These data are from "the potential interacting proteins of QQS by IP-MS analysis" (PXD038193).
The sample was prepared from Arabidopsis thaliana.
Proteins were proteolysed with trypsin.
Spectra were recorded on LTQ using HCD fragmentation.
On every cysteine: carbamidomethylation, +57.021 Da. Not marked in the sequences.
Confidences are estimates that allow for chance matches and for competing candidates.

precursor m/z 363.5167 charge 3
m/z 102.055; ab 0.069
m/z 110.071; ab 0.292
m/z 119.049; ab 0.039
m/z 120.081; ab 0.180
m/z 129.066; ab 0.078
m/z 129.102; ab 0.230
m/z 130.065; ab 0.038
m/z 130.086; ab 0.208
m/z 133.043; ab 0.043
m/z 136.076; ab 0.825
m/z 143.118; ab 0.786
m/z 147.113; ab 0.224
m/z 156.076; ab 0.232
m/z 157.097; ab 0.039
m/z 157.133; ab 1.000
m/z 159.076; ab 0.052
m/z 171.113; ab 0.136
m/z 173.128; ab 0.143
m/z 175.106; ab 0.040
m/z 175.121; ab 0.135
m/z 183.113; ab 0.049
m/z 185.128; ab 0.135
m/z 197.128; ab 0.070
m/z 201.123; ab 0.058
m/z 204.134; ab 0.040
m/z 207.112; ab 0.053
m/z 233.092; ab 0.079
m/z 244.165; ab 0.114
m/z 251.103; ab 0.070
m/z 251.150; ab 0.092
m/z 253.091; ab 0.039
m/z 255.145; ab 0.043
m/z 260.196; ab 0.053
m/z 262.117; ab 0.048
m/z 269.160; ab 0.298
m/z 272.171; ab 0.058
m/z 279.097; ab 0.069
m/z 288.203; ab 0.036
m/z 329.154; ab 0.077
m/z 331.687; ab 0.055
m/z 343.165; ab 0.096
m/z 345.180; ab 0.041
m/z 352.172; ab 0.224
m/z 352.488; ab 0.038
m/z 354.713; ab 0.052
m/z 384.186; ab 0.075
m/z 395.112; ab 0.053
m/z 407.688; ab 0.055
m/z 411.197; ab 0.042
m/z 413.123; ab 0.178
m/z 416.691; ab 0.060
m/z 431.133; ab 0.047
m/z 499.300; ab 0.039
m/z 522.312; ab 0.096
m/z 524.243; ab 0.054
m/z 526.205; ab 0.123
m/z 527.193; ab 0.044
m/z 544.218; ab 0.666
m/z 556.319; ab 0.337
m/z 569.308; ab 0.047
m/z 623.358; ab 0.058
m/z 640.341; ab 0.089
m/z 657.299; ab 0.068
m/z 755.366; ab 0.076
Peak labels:
110.071  imm. H
129.102  y1-H2O+
130.086  y1-NH3+
136.076  imm. Y
143.118  a2+
147.113  y1+
171.113  b2+
260.196  y2+
569.308  y5+
640.341  y6+
755.366  y7+
Sequences that fit: {"GLYDAGDHIK": "99%"}
Modified residues: none; Monoisotopic mass: 1087.5298 Da; Backbone bonds with an ion: 6 of 9; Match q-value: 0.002